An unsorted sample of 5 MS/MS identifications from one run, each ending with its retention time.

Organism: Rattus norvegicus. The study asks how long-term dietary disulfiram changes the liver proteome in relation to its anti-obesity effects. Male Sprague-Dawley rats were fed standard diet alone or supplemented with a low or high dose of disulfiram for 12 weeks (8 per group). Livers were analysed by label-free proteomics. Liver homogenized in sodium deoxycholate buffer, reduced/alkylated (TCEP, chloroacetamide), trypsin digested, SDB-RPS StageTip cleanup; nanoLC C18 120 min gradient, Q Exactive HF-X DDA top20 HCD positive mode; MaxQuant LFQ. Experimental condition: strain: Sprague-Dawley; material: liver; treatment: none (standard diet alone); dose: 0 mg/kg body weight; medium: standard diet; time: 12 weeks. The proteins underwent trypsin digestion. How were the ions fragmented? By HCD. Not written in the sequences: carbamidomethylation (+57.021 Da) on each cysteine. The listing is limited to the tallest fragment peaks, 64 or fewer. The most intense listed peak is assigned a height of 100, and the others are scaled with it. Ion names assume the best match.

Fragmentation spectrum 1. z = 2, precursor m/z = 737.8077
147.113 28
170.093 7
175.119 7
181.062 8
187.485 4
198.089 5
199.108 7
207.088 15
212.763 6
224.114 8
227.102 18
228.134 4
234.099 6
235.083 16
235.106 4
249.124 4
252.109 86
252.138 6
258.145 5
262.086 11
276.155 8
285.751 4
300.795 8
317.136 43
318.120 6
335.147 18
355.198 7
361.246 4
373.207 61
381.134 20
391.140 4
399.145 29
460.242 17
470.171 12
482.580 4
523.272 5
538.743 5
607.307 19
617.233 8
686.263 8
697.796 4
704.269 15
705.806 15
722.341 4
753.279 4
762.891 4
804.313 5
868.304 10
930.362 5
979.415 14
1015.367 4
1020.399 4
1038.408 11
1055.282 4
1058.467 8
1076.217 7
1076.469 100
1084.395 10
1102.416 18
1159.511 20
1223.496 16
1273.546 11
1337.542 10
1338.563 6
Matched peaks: 147.113 [y1], 199.108 [internal PE-CO], 224.114 [a2], 227.102 [internal PE], 234.099 [b2-H2O], 235.083 [b2-NH3], 235.106 [internal FS], 252.109 [b2], 258.145 [y2-H2O], 262.086 [internal NM(ox)], 276.155 [y2], 335.147 [b3-CH4SO], 355.198 [y3-H2O], 373.207 [y3], 381.134 [b3-H2O], 399.145 [b3], 460.242 [y4], 470.171 [internal PPCD], 538.743 [y9++], 607.307 [y5], 617.233 [internal PPCDF], 704.269 [internal PPCDFS], 705.806 [prec-CH4SO++], 722.341 [y6], 753.279 [b6], 804.313 [b7-CH4SO], 868.304 [b7], 979.415 [y8], 1015.367 [b8], 1038.408 [b9-CH4SO], 1058.467 [y9-H2O], 1076.469 [y9], 1084.395 [b9-H2O], 1102.416 [b9], 1159.511 [y10-CH4SO], 1223.496 [y10], 1273.546 [y11-CH4SO], 1337.542 [y11]
Call: HNM(ox)PPCDFSPEK
Confidence in the match: 0.99
Eluted at 45.3 min

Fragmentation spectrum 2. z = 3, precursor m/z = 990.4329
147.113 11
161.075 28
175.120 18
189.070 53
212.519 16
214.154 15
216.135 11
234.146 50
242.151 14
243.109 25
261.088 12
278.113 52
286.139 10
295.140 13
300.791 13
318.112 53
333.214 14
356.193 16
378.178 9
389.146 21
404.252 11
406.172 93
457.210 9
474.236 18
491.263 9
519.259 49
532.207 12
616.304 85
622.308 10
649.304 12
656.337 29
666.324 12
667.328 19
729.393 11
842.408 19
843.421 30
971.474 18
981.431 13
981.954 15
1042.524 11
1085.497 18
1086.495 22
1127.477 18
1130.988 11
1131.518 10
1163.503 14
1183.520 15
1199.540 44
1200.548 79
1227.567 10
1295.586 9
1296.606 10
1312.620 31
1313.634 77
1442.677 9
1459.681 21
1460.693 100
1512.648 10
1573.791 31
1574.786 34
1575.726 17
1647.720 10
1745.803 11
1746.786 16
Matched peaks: 161.075 [a2], 175.120 [y1], 189.070 [b2], 318.112 [b3], 356.193 [y6-H2O++], 519.259 [y4], 532.207 [b5], 616.304 [y5], 729.393 [y6], 843.421 [y7], 971.474 [y8], 981.954 [y16++], 1042.524 [y9], 1127.477 [y19++], 1512.648 [y12]
Call: GMEVDIASGM(ox)AIEHM(ox)CYAQNIPTQDR
Confidence in the match: 0.99
Probable co-eluting peptide: YNQLFINNEWHDAVSK (2+), giving 147.113 [y1], 234.146 [y2], 278.113 [b2], 333.214 [y3], 404.252 [y4], 406.172 [b3], 656.337 [y6], 666.324 [b5], 1085.497 [y9], 1199.540 [y10], 1312.620 [y11], 1459.681 [b11]
Eluted at 98.1 min

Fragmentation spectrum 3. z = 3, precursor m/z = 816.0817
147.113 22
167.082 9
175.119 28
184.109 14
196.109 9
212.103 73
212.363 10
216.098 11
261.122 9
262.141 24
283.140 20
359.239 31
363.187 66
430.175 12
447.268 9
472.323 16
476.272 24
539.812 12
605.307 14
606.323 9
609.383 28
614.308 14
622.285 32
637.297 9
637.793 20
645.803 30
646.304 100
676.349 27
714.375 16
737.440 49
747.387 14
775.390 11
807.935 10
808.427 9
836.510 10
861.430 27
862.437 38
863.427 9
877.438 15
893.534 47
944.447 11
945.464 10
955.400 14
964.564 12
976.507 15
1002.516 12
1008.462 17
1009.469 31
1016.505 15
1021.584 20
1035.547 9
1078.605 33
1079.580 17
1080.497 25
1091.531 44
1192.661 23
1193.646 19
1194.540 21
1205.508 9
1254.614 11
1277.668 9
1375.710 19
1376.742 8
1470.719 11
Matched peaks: 175.119 [y1], 359.239 [y3], 447.268 [y8++], 472.323 [y4], 539.812 [y11++], 609.383 [y5], 714.375 [b6], 737.440 [y6], 836.510 [y7], 877.438 [b7], 893.534 [y8], 964.564 [y9], 976.507 [b8], 1021.584 [y10], 1078.605 [y11], 1091.531 [b9], 1192.661 [y12], 1254.614 [b10], 1470.719 [y14]
Call: KSQIQEYVDYNGGAGVQHIALR
Confidence in the match: 0.90
Eluted at 90.4 min

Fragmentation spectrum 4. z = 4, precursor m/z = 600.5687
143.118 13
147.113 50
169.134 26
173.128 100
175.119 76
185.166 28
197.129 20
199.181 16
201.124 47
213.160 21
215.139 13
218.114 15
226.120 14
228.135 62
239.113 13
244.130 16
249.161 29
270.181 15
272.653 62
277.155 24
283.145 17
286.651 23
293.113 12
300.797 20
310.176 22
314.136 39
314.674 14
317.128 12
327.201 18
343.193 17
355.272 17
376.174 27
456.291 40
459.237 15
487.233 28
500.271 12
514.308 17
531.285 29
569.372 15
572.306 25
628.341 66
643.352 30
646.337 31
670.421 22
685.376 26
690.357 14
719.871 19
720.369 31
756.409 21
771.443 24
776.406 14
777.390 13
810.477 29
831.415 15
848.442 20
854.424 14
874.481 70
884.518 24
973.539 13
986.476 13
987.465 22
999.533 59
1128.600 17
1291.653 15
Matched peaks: 175.119 [y1], 239.113 [b2], 286.651 [b5++], 343.193 [b6++], 376.174 [b3], 514.308 [y4], 572.306 [y13+++], 643.352 [y5], 646.337 [y10++], 685.376 [b6], 719.871 [y11++], 720.369 [y11++ iso1], 771.443 [y6], 776.406 [y12++], 848.442 [b7], 884.518 [y7], 1128.600 [y9], 1291.653 [y10]
Call: HTHPVLYLFYEDIKENPKR
Confidence in the match: 0.99
Eluted at 96.9 min

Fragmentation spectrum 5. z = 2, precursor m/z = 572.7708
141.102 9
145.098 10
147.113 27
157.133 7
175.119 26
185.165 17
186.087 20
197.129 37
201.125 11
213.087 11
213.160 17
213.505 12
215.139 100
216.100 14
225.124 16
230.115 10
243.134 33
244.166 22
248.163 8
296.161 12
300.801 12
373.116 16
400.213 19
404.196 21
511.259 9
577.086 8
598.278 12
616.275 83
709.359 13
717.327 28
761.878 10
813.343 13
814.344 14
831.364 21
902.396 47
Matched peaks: 147.113 [y1], 186.087 [internal AN], 213.087 [internal PD], 215.139 [a2], 216.100 [internal NT], 225.124 [b2-H2O], 243.134 [b2], 244.166 [y2], 296.161 [b3-H2O], 373.116 [internal PDC], 404.196 [y3], 616.275 [y5], 717.327 [y6], 814.344 [y7-NH3], 831.364 [y7], 902.396 [y8]
Call: ELANTPDCPK
Confidence in the match: 0.99
Eluted at 39.2 min